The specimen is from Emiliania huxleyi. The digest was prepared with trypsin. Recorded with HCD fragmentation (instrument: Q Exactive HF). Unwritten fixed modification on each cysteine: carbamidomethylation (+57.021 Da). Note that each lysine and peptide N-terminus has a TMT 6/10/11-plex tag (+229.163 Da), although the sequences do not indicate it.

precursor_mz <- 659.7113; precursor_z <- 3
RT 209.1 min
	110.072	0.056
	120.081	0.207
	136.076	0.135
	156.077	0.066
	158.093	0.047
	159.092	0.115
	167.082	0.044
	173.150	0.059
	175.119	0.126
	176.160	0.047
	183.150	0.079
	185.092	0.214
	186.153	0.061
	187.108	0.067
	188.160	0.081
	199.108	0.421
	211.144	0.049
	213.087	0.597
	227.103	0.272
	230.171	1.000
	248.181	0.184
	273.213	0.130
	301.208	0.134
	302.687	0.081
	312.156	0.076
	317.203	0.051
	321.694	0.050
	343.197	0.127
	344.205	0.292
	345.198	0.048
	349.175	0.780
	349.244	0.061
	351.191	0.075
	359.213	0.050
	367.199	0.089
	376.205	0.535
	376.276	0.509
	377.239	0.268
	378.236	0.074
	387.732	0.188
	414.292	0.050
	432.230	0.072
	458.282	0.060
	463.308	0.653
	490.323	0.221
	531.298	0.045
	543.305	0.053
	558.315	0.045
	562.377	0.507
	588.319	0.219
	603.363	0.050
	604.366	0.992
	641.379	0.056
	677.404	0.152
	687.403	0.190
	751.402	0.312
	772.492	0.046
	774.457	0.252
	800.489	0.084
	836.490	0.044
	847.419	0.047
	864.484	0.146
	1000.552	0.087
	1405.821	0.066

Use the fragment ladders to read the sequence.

A precursor at m/z 659.7113 with charge 3+ means a neutral mass of 1976.112 Da.

y series from the C-terminal end, starting value H2O + H+ (19.018):
y1 376.276: +357.258 = K(+229.16)
y2 463.308: +87.032 = S
y3 562.377: +99.069 = V
y4 677.404: +115.027 = D
y5 774.457: +97.053 = P
y7 1000.552: +226.095 = a gap that could be E + P
Remainder from the last y ion to MH+: 976.57 = residues not identified by this step

From the N-terminus, the b series, with one proton (1.007) as its origin:
b1 377.239: +376.232 = F with the terminal +229.16
b2 490.323: +113.084 = L/I
b3 604.366: +114.043 = N
b4 751.402: +147.036 = M(+15.99)
b5 864.484: +113.082 = L/I

b 864.484 plus y 1000.552 differs from the neutral mass plus two protons by 113.09 = L/I

From these steps alone: FLNM[+15.9949]LL<gap 226.095>PDVSK. Mass does not tell L from I, so L stands for either.

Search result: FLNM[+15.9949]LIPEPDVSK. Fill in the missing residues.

The gap of 226.095 is PE, calculated 226.095.
Peptide mass: 1976.106 Da (calculated).

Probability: 99%
Assigned peaks: 376.276 -> y1+, 463.308 -> y2+, 562.377 -> y3+, 677.404 -> y4+, 774.457 -> y5+, 387.732 -> y5++, 1000.552 -> y7+, 377.239 -> b1+, 490.323 -> b2+, 604.366 -> b3+, 751.402 -> b4+, 864.484 -> b5+, 687.403 -> b4-CH4SO+, 800.489 -> b5-CH4SO+, 349.244 -> a1+, 836.490 -> a5+, 312.156 -> internal PDV, 120.081 -> immonium F, 230.171 -> intact tag